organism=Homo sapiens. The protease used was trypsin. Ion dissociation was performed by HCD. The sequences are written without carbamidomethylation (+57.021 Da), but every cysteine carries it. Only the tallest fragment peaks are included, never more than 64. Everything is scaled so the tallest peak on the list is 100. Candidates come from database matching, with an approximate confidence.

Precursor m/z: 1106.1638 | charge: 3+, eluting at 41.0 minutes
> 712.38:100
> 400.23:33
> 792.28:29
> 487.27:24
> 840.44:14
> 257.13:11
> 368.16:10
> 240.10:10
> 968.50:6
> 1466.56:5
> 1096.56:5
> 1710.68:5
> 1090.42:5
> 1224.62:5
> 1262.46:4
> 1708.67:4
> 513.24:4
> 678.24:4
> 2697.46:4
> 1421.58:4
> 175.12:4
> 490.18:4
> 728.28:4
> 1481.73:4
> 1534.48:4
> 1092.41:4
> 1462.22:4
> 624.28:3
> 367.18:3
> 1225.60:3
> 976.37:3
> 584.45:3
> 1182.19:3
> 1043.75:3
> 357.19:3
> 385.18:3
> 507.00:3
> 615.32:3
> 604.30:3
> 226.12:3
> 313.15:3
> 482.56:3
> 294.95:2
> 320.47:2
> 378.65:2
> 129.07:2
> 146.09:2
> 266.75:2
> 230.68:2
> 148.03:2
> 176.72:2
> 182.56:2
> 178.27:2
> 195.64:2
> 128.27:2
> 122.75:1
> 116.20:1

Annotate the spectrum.
175.12 -> y1 +R; 400.23 -> y3 +PQ; 487.27 -> y4 +S; 615.32 -> y5 +Q; 712.38 -> y6 +P; 840.44 -> y7 +Q; 968.50 -> y8 +Q; 1096.56 -> y9 +Q; 1224.62 -> y10 +Q; 490.18 -> b3 +(ac)-M(ox)YH; 678.24 -> b5 +GM; 792.28 -> b6 +N; 976.37 -> b8 +PS; 1090.42 -> b9 +N; 1262.46 -> b11 +GD; 1466.56 -> b13 +GF; 1708.67 -> b15 +LE; 604.30 -> y10-NH3²⁺; 728.28 -> b6-CH4SO; 226.12 -> QP internal; 257.13 -> QQ internal; 313.15 -> PQS internal; 385.18 -> QQQ internal; 513.24 -> QQQQ internal

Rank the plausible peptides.
(ac)-M(ox)YHGMNPSNGDGFLEQQQQQQQPQSPQR
Reliability: 85%
Could also be: (ac)-MYHGM(ox)NPSNGDGFLEQQQQQQQPQSPQR (15%)
Same sequence; the site is what is uncertain.

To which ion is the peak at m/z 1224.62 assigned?
m/z 1224.62 represents y10, namely the last 10 residues (QQQQPQSPQR), charge 1+.

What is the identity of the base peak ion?
The ion y6 gives the peak at m/z 712.38; it corresponds to the last 6 residues (PQSPQR), charge 1+.

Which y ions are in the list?
y1, y3, y4, y5, y6, y7, y8, y9 and y10.

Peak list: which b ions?
b3, b5, b6, b8, b9, b11, b13 and b15.